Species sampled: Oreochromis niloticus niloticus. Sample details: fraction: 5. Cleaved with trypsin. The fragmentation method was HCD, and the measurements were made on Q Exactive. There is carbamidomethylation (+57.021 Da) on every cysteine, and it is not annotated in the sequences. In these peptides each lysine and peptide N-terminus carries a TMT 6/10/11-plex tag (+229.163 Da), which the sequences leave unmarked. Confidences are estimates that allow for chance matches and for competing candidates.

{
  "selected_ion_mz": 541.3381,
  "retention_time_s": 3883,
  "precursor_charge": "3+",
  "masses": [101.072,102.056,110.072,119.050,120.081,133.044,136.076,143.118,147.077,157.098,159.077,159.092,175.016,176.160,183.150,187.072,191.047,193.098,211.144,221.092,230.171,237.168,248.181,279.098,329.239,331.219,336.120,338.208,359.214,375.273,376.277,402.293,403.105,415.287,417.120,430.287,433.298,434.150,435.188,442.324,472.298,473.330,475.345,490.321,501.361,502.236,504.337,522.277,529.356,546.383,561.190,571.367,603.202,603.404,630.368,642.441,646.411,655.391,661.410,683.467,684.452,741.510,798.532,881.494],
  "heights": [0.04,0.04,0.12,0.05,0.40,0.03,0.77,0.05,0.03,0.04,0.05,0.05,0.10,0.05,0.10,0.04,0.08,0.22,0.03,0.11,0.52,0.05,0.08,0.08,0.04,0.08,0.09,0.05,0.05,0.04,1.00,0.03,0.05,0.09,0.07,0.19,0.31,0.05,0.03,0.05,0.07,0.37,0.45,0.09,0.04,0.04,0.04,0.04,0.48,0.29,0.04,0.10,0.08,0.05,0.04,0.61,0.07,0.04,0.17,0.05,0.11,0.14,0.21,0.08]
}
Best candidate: TVVLVGYDAVK (confident, 99%)
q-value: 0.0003
Assigned peaks: 136.076 -> imm Y | 157.098 -> int VG | 159.077 -> int DA-28 | 187.072 -> int DA | 193.098 -> int GY-28 | 221.092 -> int GY | 230.171 -> cleaved tag | 279.098 -> int YD | 331.219 -> b1 | 336.120 -> int GYD | 376.277 -> y1 | 402.293 -> a2 | 430.287 -> b2 | 435.188 -> int VGYD | 475.345 -> y2 | 501.361 -> a3 | 529.356 -> b3 | 546.383 -> y3 | 642.441 -> b4 | 661.410 -> y4 | 741.510 -> b5 | 798.532 -> b6 | 881.494 -> y6